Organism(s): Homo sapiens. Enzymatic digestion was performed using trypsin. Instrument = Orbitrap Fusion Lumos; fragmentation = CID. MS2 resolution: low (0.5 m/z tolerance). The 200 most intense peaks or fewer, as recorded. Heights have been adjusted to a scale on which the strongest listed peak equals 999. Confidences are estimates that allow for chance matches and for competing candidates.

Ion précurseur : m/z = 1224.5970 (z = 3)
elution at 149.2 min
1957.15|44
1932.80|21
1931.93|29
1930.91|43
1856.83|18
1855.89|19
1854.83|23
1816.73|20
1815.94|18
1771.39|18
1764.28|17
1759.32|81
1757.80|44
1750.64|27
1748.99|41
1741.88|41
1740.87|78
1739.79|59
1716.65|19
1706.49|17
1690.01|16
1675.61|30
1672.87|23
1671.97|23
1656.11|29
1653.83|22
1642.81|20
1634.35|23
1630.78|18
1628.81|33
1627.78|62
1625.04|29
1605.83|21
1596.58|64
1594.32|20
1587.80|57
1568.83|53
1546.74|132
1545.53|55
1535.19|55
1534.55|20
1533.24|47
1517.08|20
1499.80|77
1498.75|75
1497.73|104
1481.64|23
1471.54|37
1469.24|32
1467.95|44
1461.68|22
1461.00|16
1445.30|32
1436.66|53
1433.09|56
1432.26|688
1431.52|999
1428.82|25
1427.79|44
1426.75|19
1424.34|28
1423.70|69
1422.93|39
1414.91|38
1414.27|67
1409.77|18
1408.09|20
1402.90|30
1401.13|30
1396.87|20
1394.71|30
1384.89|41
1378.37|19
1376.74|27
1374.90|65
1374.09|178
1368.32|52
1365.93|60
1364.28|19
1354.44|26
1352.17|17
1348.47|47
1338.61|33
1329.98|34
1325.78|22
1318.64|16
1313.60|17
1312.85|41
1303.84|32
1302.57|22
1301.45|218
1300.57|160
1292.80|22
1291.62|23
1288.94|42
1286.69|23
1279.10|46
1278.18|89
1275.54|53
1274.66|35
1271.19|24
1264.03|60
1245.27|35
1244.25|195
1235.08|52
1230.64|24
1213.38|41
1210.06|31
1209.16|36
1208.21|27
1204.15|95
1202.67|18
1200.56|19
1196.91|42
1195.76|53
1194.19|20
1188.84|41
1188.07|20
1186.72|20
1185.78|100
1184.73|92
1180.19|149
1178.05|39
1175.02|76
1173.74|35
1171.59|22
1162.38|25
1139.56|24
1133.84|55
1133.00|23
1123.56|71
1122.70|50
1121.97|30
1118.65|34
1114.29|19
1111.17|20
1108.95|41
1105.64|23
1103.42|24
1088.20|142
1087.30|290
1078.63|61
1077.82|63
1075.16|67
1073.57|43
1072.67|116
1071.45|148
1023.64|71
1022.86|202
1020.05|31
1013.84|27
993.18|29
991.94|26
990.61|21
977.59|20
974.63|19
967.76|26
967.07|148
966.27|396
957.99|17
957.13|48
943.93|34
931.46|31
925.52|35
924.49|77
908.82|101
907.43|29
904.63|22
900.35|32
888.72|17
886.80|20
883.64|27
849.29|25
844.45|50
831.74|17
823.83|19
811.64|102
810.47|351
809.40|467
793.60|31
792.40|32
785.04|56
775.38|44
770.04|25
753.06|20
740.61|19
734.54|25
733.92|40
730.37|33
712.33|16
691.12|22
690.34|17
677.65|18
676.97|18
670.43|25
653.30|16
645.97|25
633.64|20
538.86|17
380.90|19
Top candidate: (+229.16)-ASFK(+229.16)CPVCSSTFTDLEANQLFDPMTGTFR (prob. 99%)
Formula: C157[13C]8H253N37[15N]2O49S3
Calculated mass: 3670.7876 Da
Mass error: -5.0 ppm
Intensity explained: 18%
Observed mass: 3670.769 Da
Residues whose order the peaks leave open: A1-T13, L15-E16, A17-Q19, P23-M24, T25-R29
Annotation:
* 809.40 = y7
* 924.49 = y8
* 925.52 = y8 isotope
* 1071.45 = y9
* 1184.73 = y10
* 1301.45 = b20++
* 1432.26 = b22++
* 1497.73 = y13
* 1498.75 = y13 isotope
* 1546.74 = b24++
* 1739.79 = y15
* 1854.83 = y16
* 1855.89 = y16 isotope